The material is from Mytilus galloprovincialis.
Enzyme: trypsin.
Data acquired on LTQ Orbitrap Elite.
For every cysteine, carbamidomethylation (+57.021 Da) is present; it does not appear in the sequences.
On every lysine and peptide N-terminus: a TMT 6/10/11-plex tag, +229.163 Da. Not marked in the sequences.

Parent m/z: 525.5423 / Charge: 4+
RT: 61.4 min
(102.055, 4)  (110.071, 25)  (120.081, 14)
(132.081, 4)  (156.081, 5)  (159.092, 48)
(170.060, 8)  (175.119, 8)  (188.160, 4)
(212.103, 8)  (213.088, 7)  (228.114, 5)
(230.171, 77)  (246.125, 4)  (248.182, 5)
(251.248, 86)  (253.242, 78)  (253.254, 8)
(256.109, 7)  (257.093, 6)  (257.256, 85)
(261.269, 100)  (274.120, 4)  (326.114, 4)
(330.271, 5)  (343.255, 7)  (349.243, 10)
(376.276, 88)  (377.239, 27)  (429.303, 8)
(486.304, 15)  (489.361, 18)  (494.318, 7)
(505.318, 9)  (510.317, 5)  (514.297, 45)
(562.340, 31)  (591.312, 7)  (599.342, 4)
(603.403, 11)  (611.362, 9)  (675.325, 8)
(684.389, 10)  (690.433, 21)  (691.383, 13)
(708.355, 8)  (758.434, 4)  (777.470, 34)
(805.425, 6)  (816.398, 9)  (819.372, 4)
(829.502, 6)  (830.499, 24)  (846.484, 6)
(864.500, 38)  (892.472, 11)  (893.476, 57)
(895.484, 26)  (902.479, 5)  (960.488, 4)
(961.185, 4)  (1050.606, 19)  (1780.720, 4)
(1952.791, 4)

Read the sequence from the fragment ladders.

The 4+ precursor at m/z 525.5423 corresponds to a neutral mass of 2098.140 Da.

y ladder (C-terminus first), start = water + proton (19.018):
y1 376.276: +357.258 = K(+229.16)
y2 505.318: +129.042 = E
y3 562.340: +57.022 = G
y4 691.383: +129.043 = E
y5 805.425: +114.042 = N
y6 902.479: +97.054 = P
What is left from the last y ion to MH+: 1196.67 = a gap (residues unknown)

b series from the N-terminal end, starting value H+ (1.007):
b1 377.239: +376.232 = F with the terminal +229.16
b2 514.297: +137.058 = H

From b 514.297, y 902.479 and the neutral mass: 683.38 = a gap (residues unknown)

Together the steps give FH(683.38 Da)PNEGEK, with each open stretch written as its mass.

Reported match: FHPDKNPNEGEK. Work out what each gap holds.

PDK(tmt)N accounts for the 683.38 gap (calc. 683.381).
The whole peptide comes to 2098.142 Da, against 2098.140 measured.

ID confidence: 0.99
Fragment ions:
376.28	y1
505.32	y2
562.34	y3
691.38	y4
805.43	y5
902.48	y6
377.24	b1
514.30	b2
599.34	b6++
349.24	a1
486.30	a2
684.39	int. PDKN
895.48	int. PDKNPN
102.06	Imm-E
110.07	Imm-H
120.08	Imm-F
230.17	whole tag